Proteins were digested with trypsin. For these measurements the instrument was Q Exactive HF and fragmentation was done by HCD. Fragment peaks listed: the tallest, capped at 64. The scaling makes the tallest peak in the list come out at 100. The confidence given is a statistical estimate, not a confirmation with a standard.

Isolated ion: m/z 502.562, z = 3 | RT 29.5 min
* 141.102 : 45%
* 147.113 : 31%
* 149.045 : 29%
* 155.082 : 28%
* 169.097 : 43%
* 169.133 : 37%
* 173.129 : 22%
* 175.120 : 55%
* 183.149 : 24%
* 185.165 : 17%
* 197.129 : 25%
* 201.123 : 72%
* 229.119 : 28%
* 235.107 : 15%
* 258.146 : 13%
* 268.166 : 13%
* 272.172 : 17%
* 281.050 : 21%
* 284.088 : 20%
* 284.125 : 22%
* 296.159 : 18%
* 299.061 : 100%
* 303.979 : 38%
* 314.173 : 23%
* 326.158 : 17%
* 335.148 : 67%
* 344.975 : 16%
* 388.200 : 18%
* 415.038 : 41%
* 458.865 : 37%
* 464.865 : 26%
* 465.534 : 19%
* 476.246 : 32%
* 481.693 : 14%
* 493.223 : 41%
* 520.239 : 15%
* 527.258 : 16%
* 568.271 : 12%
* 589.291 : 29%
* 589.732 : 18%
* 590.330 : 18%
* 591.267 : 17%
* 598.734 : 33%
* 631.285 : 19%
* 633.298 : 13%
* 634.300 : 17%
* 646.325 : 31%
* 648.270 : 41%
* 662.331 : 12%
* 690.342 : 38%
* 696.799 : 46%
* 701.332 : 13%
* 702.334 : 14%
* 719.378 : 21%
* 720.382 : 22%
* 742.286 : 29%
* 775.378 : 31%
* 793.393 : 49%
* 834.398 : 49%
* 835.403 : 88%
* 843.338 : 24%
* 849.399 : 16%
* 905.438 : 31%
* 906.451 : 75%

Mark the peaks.
mz,ion
175.120,y1
335.148,y2
742.286,y5
843.338,y6
598.734,y9++
648.270,y10++
696.799,y11++
464.865,y11+++
481.693,y7-H2O++
589.732,y9-H2O++
183.149,a2

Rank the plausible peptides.
IPVTDHTYEDC(cam)R
Est. probability: 99%